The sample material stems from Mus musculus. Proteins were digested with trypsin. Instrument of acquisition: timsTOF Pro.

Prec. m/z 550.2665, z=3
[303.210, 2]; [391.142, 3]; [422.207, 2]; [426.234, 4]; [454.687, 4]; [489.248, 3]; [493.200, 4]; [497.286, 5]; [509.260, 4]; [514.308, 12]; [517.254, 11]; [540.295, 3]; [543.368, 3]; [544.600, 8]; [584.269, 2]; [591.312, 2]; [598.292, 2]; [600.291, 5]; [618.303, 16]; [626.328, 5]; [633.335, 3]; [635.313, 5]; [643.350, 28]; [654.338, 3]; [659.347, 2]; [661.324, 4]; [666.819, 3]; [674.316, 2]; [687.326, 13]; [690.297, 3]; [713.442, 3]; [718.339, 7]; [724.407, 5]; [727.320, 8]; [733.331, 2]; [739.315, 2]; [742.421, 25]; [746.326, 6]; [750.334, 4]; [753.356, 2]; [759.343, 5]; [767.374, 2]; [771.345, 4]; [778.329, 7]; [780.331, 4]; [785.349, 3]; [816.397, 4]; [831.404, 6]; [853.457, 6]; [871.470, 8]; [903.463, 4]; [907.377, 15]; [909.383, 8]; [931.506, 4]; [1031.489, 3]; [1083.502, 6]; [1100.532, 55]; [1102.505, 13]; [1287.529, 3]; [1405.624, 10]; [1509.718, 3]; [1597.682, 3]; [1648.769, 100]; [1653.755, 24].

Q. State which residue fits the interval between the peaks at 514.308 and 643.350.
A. The two peaks differ by 129.042; this matches glutamate (E), residue mass 129.043.

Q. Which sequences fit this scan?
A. RVTC(cam)TC(cam)EVENRPK, probability 99%

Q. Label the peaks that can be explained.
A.
  497.286 y4-NH3
  514.308 y4
  517.254 b4
  544.600 precursor-NH3^3+
  600.291 b5-H2O
  618.303 b5
  626.328 y5-NH3
  643.350 y5
  724.407 y6-H2O
  742.421 y6
  750.334 a6
  778.329 b6
  853.457 y7-H2O
  871.470 y7
  907.377 b7
  1031.489 y8
  1405.624 b11